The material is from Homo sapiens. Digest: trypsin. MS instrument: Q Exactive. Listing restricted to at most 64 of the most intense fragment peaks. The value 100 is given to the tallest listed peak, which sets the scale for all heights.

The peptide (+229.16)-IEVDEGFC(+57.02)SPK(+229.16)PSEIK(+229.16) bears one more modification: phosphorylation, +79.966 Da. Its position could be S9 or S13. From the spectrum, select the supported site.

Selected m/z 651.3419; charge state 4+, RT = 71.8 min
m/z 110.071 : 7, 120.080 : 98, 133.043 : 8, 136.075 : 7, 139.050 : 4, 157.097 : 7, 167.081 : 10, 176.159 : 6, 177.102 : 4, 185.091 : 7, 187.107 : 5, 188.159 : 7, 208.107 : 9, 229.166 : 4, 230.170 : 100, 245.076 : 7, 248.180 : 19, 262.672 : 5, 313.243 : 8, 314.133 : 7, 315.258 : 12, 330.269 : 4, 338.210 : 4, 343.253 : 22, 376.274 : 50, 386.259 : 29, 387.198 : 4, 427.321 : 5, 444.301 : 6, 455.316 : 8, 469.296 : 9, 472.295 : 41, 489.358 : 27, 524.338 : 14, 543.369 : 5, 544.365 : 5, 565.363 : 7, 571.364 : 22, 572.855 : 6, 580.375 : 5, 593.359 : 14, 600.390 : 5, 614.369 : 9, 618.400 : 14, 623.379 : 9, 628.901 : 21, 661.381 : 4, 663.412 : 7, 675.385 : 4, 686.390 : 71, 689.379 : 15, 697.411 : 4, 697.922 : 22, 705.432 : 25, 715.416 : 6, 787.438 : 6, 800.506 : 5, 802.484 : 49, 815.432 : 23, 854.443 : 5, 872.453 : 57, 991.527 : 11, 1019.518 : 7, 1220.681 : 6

Placement on S9 fits y7 2+ at 628.901, y4 at 705.432 and y5 at 802.484; placement on S13 does not. The site of modification is S9; the peptide is (+229.16)-IEVDEGFC(+57.02)S(+79.97)PK(+229.16)PSEIK(+229.16).

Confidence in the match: 0.99
Peak labels: 230.17 -> tag ion; 120.08 -> immonium F; 686.39 -> b4; 872.45 -> b6; 376.27 -> y1; 802.48 -> y5; 472.30 -> b2; 489.36 -> y2; 705.43 -> y4; 815.43 -> b5; 571.36 -> b3; 343.25 -> b1; 628.90 -> y7 2+; 618.40 -> y3; 315.26 -> a1; 991.53 -> a7; 167.08 -> PS-H2O internal; 133.04 -> immonium C(cam); 455.32 -> PK(+229.16) internal; 1019.52 -> b7; 185.09 -> PS internal; 157.10 -> PS-CO internal; 314.13 -> PSE internal; 663.41 -> y8-H3PO4 2+; 245.08 -> DE internal; 787.44 -> a5; 444.30 -> a2; 580.38 -> y6 2+; 854.44 -> b6-H2O; 543.37 -> a3; 600.39 -> y3-H2O; 427.32 -> PK(+229.16)-CO internal